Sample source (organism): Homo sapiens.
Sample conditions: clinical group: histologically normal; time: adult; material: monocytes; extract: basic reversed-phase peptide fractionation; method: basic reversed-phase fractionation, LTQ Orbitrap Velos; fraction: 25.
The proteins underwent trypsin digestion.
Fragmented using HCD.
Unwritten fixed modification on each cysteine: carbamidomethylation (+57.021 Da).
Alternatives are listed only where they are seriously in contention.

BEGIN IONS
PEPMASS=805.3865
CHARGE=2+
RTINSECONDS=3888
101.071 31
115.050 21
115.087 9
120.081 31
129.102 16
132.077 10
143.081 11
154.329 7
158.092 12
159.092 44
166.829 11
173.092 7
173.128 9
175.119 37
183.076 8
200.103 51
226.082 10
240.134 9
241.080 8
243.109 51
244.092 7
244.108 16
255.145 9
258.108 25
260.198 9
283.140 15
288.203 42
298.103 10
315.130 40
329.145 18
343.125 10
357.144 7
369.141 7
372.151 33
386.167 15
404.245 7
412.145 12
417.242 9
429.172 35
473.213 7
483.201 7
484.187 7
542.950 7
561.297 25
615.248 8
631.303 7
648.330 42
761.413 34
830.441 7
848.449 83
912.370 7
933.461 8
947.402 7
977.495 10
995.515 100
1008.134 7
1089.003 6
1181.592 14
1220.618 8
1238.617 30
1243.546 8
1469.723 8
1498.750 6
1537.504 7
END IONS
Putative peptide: [Carbamyl]-AQEGWFSLSGSELR
Confidence in the match: 0.99
Theoretical neutral mass: 1608.7532 Da
Mass error: +3.2 ppm
Share of listed intensity explained: 69%
Species: Homo sapiens
Precursor neutral mass: 1608.758 Da
Residues whose order the peaks leave open: G10-S11
Fragment ions: y(9) at 995.52, y(8) at 848.45, b(2) at 243.11, imm W at 159.09, y(6) at 648.33, y(2) at 288.20, int(QEG) at 315.13, y(1) at 175.12, b(4) at 429.17, y(7) at 761.41, b(3) at 372.15, imm Q at 101.07, imm F at 120.08, y(11) at 1238.62, y(5) at 561.30, int(QE) at 258.11, b(1) at 115.05, int(GW) at 244.11, y(10) at 1181.59, y(1)-NH3 at 158.09, b(4)-NH3 at 412.15, b(2)-NH3 at 226.08, y(9)-H2O at 977.50, y(3) at 417.24, b(5) at 615.25, y(8)-H2O at 830.44, y(6)-NH3 at 631.30